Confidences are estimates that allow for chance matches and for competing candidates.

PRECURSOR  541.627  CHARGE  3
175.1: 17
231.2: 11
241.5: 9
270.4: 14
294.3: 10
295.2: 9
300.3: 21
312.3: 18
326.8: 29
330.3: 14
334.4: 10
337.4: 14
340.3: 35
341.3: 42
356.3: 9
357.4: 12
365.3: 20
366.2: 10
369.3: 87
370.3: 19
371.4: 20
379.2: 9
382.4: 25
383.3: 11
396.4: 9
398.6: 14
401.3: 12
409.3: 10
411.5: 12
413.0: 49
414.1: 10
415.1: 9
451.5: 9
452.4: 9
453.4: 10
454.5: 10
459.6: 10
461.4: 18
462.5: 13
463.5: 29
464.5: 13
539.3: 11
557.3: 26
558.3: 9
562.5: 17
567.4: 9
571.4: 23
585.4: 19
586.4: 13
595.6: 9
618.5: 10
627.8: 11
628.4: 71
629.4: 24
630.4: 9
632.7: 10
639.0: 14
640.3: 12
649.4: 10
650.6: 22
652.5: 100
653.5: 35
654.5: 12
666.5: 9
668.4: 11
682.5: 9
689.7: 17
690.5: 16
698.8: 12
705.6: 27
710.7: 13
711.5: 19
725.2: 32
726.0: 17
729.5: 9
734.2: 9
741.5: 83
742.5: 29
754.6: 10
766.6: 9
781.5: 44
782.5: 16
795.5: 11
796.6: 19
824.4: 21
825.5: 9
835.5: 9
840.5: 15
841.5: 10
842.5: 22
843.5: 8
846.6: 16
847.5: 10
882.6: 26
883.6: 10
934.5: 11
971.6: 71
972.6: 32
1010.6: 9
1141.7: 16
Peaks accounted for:
175.1 y1 +R
312.3 y2 +H
369.3 y3 +G
539.3 y5 +GL
652.5 y6 +L
781.5 y7 +E
882.6 y8 +T
557.3 b5
628.4 b6 +A
741.5 b7 +L
371.4 b7++
842.5 b8 +T
971.6 b9 +E
1141.7 b11 +LG
571.4 b11++
725.2 b14++ +LGH
294.3 y2-H2O
413.0 b8-H2O++
370.3 y3 M+1
558.3 b5 M+1
629.4 b6 M+1
653.5 y6 M+1
742.5 b7 M+1
782.5 y7 M+1
843.5 b8 M+1
883.6 y8 M+1
972.6 b9 M+1
Candidate sequences:
1. ARAEEALTELGLGHR, probability 99%
PTMs: none
Chemical formula: C68H115N23O23
Monoisotopic mass: 1621.8536 Da
Explained intensity: 48%
Protein match: ABC-type transporter, ATP-binding protein (Bd0341, Q6MQW2)
Residues: 119-133
Organism: Bdellovibrio bacteriovorus
Neutral mass: 1621.859 Da
Order not fixed by the main ion series: A1-E5

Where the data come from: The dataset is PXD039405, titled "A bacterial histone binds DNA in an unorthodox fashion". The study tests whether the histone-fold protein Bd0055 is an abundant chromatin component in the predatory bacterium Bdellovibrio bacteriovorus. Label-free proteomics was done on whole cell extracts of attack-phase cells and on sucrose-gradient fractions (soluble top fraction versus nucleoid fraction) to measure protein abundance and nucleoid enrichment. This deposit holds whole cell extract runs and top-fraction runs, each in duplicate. Experimental condition: organism: Bdellovibrio bacteriovorus; material: cells; extract: sucrose gradient top fraction (soluble cytosolic proteins); method: LTQ Orbitrap Velos, CID, 120 min stepped gradient. Proteins were cut into peptides with trypsin. These are CID spectra. The fragment scans are low resolution (about ±0.5 m/z).